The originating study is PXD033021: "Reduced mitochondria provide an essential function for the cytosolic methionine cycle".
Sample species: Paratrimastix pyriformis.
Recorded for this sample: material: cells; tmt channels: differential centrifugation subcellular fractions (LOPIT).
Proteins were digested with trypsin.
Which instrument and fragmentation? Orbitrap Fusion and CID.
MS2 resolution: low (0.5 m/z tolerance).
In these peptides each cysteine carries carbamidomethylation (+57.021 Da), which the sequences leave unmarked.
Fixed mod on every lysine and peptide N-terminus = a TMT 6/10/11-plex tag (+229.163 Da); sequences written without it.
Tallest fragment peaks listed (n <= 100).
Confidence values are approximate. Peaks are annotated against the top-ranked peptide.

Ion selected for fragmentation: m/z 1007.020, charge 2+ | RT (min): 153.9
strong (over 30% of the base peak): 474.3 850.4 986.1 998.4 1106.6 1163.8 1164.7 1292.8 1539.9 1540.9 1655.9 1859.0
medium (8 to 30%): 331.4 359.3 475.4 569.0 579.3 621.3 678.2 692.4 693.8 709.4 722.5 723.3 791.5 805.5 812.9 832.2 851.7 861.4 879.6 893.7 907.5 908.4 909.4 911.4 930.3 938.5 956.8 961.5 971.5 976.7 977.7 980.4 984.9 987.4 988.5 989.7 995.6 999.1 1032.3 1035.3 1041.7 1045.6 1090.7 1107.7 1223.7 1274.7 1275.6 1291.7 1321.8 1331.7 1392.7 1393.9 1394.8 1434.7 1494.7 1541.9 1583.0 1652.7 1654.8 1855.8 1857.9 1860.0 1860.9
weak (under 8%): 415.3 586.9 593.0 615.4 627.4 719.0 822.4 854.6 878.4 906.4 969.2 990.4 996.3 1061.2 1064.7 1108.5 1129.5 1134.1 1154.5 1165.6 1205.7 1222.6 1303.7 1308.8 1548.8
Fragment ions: 474.3 [b2], 998.4 [precursor-H2O++], 1163.8 [y11], 850.4 [b5], 1164.7 [y11 iso1], 1539.9 [y14], 1106.6 [y10], 722.5 [b4], 1107.7 [y10 iso1], 907.5 [b6], 692.4 [y6], 1274.7 [y12-NH3], 331.4 [a1], 976.7 [a7], 1291.7 [y12], 879.6 [a6], 723.3 [b4 iso1], 621.3 [b3], 359.3 [b1], 475.4 [b2 iso1], 1392.7 [y13], 1434.7 [b11], 1275.6 [y12-NH3 iso1], 1654.8 [y15], 987.4 [b7-NH3], 579.3 [y5], 1321.8 [b10], 1652.7 [b13], 791.5 [y7], 415.3 [y4-NH3], 1303.7 [b10-H2O], 1222.6 [b9], 822.4 [a5], 878.4 [y8], 1205.7 [b9-NH3]
Assignment: EDFTQGPMSVLFASVR
Confidence: near certain, 99%
Theoretical neutral mass: 2012.0240 Da; Backbone bonds with an ion: 11 of 15; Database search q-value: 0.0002; Species: Paratrimastix pyriformis